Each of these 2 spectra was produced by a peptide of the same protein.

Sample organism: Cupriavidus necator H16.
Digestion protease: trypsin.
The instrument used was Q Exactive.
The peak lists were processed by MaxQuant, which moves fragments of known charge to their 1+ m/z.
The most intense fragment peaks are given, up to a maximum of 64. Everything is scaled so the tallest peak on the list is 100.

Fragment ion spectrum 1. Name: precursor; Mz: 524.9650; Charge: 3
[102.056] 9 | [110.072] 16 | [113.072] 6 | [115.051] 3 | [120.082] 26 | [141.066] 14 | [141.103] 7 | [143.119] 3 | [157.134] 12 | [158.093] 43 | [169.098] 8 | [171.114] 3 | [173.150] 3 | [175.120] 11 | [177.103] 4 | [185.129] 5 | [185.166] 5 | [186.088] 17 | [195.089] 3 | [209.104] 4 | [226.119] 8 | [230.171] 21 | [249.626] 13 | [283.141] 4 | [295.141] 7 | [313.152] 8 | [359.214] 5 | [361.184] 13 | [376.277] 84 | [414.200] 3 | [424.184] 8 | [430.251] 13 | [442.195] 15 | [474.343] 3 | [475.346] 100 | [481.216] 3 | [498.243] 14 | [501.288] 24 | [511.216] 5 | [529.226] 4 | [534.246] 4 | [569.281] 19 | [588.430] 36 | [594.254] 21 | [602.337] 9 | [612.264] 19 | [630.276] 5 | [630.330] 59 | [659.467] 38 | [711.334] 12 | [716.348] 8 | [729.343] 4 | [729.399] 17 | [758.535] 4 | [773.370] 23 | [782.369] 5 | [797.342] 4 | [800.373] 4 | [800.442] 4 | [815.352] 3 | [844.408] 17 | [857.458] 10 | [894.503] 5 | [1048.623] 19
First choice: NAPAGSESTVAIVK(tmt) (very strong)
Peak assignments:
mz,ion
102.06,immonium E
158.09,a2
186.09,b2
226.12,int PAG
230.17,cleaved tag
283.14,b3
313.15,int PAGS
376.28,y1
442.20,int PAGSE
475.35,y2
529.23,int PAGSES
588.43,y3
659.47,y4
758.54,y5
797.34,b9-18
815.35,b9

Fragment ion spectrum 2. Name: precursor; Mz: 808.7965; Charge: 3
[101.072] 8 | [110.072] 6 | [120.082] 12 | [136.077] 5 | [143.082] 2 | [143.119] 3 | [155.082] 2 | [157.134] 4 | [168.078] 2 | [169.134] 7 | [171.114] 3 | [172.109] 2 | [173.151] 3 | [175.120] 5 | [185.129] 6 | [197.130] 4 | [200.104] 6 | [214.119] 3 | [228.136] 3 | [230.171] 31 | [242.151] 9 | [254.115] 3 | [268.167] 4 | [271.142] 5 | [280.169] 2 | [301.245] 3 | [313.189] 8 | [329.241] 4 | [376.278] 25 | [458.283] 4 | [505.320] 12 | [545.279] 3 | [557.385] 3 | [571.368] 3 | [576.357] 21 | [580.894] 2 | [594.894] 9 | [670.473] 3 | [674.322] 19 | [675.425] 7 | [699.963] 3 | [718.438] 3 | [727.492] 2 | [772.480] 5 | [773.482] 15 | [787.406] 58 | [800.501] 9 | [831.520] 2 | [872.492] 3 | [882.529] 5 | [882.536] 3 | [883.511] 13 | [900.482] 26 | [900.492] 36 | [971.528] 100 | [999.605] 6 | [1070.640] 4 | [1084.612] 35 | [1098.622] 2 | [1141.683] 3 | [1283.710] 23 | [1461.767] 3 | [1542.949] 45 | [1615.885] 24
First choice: (tmt)-DAQ(deam)ELLAIQAAAVQPVAEK(tmt) (strong)
Peak assignments:
mz,ion
101.07,immonium Q
143.08,int AA
143.12,int AV-28
157.13,int LA-28
169.13,int PV-28
171.11,int AV
172.11,int QA-28
185.13,int LA
197.13,int PV
200.10,int QA
214.12,int AAA
228.14,int VQ
230.17,cleaved tag
242.15,int IQ
268.17,int PVA
271.14,int QAA
280.17,y3-17^2
313.19,int AIQ
376.28,y1
505.32,y2
545.28,b3
576.36,y3
674.32,b4
675.43,y4
772.48,y5
787.41,b5
872.49,a6
882.53,y6-18
883.51,y6-17
900.49,b6
971.53,b7
999.61,y7
1070.64,y8
1084.61,b8
1141.68,y9
1283.71,b10

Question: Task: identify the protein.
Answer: Phasin (phaP1, Q0KBV4).

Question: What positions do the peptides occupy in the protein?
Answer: DAQELLAIQAAAVQPVAEK (60-78), NAPAGSESTVAIVK (122-135).

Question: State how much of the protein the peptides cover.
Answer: The covered part amounts to 33 of 192 residues (17%).